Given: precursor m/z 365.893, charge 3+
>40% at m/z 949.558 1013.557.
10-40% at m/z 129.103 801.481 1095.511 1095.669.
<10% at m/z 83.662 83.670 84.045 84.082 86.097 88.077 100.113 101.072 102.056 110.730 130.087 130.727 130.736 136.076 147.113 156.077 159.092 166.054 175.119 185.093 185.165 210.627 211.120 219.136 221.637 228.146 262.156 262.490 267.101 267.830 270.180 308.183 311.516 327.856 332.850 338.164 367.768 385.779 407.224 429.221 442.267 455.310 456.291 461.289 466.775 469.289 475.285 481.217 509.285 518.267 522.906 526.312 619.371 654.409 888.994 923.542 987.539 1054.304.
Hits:
1. ARLQGKPPTK, probability 99%
Modifications: none; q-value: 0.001; Precursor neutral mass: 1094.657 Da
What each peak is: imm(Q-NH3) = 84.045, imm(K-NH3) = 84.082, imm(L/I) = 86.097, imm(Q) = 101.072, y1-H2O = 129.103, y1-NH3 = 130.087, y1 = 147.113, b2-NH3 = 211.120, y4(2+) = 221.637, b2 = 228.146, y4 = 442.267, b9-NH3(2+) = 466.775, b4 = 469.289, b9(2+) = 475.285, b5-NH3 = 509.285, b5 = 526.312, b6 = 654.409, b9 = 949.558, parent = 1095.669

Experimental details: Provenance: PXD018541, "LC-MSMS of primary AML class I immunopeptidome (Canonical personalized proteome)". Sample from Homo sapiens. Recorded for this sample: material: xenograft tumor from NSG mouse; clinical group: acute myeloid leukemia; extract: MHC class I peptides. Undigested sample; no protease applied. For these measurements the instrument was Q Exactive HF.